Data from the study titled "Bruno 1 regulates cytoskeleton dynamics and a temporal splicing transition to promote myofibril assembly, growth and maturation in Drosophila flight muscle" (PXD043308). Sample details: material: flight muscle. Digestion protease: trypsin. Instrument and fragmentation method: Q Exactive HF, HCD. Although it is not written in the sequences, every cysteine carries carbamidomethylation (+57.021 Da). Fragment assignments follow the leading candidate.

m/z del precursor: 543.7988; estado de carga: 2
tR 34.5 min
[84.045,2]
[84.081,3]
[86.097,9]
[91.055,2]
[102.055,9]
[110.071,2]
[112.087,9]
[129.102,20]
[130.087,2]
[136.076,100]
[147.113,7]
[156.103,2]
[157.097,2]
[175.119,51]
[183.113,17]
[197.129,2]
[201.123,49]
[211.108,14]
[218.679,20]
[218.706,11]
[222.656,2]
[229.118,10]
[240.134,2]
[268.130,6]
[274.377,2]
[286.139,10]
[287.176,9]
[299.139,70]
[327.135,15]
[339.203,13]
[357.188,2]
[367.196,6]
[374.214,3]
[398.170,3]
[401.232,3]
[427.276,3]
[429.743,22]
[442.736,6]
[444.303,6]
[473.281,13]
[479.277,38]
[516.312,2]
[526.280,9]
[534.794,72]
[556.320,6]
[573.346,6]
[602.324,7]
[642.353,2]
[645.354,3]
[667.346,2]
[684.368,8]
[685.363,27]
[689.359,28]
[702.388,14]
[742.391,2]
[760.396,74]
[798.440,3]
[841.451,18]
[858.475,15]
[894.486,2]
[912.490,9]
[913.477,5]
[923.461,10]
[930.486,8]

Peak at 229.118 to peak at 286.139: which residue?
The gap equals 57.021 and corresponds to glycine (G), which has a residue mass of 57.021.

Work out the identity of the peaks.
175.119 is y_1 +R, 444.303 is y_3 +IR, 573.346 is y_4 +E, 287.176 is y_4++, 702.388 is y_5 +E, 401.232 is y_6++ +V, 858.475 is y_7 +G, 429.743 is y_7++, 479.277 is y_8++ +V, 229.118 is b_2 +EV, 286.139 is b_3 +G, 427.276 is y_3-NH3, 556.320 is y_4-NH3, 685.363 is y_5-NH3, 841.451 is y_7-NH3, 211.108 is b_2-H2O, 268.130 is b_3-H2O, 367.196 is b_4-H2O, 102.055 is a_1, 201.123 is a_2, 534.794 is precursor-H2O++, 129.102 is int(VG-CO), 157.097 is int(VG), 84.045 is immonium E-H2O, 86.097 is immonium L/I, 112.087 is immonium R-NH3

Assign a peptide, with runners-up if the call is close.
EVGVEEIRR 0.99
Likely interfering peptide: YYASEVAQR (2+, m/z 543.76): 327.135 is b_2, 374.214 is y_3, 398.170 is b_3, 473.281 is y_4, 602.324 is y_5, 689.359 is y_6, 760.396 is y_7, 923.461 is y_8